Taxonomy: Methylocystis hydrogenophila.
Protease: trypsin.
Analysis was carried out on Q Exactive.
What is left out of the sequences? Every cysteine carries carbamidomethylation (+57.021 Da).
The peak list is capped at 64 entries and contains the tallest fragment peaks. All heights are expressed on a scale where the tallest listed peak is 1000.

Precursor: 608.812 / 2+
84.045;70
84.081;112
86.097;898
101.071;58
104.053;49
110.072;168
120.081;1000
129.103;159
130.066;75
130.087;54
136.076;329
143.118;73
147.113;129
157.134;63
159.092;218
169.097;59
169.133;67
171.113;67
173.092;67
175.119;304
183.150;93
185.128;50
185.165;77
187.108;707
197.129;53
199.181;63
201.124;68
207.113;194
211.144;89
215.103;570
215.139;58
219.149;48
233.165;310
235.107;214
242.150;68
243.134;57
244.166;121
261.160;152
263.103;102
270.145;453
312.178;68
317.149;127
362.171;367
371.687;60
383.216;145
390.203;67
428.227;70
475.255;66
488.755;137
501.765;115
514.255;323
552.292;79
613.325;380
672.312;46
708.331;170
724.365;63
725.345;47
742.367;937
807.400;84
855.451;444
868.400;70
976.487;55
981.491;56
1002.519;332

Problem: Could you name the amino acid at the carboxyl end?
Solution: It is arginine (R).

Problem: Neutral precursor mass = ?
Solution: 1215.609 Da, i.e. (m/z − 1.00728) × 2.

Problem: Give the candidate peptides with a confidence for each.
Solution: DVFIEVMAHR (confidence 99%)

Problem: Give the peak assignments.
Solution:
mz,ion
84.045,E-H2O immonium
86.097,L/I immonium
104.053,M immonium
110.072,H immonium
120.081,F immonium
175.119,y1
187.108,a2
215.103,b2
215.139,int. IE-CO
233.165,int. FI-CO
243.134,int. IE
261.160,int. FI
312.178,y2
362.171,b3
371.687,y6^2
383.216,y3
390.203,int. FIE
428.227,y7^2
475.255,b4
501.765,y8^2
514.255,y4
613.325,y5
725.345,y6-NH3
742.367,y6
855.451,y7
1002.519,y8

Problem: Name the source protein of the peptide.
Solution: MoxR family ATPase (F7D13_08095, A0ABX6EGT6, Methylocystis rosea), residues 305 to 314 (other genes whose proteins hold it: 1).

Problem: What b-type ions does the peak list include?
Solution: b2, b3 and b4.

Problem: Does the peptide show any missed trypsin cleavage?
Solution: The peptide contains none.